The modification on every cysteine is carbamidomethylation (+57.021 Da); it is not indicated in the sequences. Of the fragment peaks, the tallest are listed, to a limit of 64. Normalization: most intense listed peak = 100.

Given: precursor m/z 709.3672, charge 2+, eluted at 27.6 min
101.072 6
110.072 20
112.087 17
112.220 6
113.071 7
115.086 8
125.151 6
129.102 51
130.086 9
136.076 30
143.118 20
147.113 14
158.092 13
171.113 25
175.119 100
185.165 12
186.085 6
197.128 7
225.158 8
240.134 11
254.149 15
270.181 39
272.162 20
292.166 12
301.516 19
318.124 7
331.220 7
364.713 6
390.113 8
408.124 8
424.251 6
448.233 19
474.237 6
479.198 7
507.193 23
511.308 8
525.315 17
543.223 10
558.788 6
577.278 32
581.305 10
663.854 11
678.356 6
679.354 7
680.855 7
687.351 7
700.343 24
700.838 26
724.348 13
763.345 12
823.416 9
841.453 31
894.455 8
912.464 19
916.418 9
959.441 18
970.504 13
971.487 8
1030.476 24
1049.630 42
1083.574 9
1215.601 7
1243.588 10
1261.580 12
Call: LGTVAGRADELCR
Match probability: 0.99
Elemental formula: C57H100N20O20S | Calculated mass: 1416.7143 Da | Explained intensity: 42% | Cleavages seen: 7 of 12 | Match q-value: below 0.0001 | Protein match: Insulinase family protein (OGH68_27895, A0ABY6ID21) | Location: 372-384 | Species: Streptomyces peucetius
Ion assignments: 175.119 -> y1, 448.233 -> y3, 577.278 -> y4, 763.345 -> y6, 171.113 -> b2, 272.162 -> b3, 841.453 -> b9, 970.504 -> b10, 1083.574 -> b11, 1243.588 -> b12, 158.092 -> y1-17, 318.124 -> y2-17, 959.441 -> y8-17, 1030.476 -> y9-17, 254.149 -> b3-18, 424.251 -> b5-18, 143.118 -> a2, 700.838 -> prec-17^2+, 112.087 -> immonium R-17

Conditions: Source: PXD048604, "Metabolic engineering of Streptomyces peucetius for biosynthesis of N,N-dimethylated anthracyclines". Organism: Streptomyces peucetius subsp. caesius. enzyme=trypsin. Fragment spectra were generated by HCD and measured on Q Exactive HF.